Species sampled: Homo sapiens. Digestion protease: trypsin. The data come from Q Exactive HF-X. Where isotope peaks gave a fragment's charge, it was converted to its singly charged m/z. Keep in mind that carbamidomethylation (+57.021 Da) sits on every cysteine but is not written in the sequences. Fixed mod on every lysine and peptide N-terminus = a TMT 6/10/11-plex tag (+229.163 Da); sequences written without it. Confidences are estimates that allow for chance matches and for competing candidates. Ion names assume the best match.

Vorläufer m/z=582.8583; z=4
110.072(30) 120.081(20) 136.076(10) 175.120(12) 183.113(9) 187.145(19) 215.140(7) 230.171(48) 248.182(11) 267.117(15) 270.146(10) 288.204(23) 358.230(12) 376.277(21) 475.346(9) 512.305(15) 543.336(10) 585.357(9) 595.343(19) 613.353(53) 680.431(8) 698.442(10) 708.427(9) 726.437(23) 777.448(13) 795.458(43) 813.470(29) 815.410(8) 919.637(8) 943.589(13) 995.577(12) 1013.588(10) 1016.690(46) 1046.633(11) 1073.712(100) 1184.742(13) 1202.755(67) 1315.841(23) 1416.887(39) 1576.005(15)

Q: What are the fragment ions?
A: y6 (1073.71), y7 (1202.76), b5 (613.35), intact tag (230.17), y5 (1016.69), b7-H2O (795.46), y9 (1416.89), b7 (813.47), b6 (726.44), y8 (1315.84), y1 (376.28), b5-H2O (595.34), internal TL-CO (187.15), b4 (512.31), y7-H2O (1184.74), b2 (358.23), b9-H2O (995.58), b9 (1013.59), a6 (698.44), a5 (585.36), y2 (475.35), b6-H2O (708.43), y4 (919.64), internal TL (215.14)

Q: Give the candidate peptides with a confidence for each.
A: AGPGTLSVTIEGPSKVK
Estimated confidence: 99%

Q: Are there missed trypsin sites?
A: 1 altogether: after K15.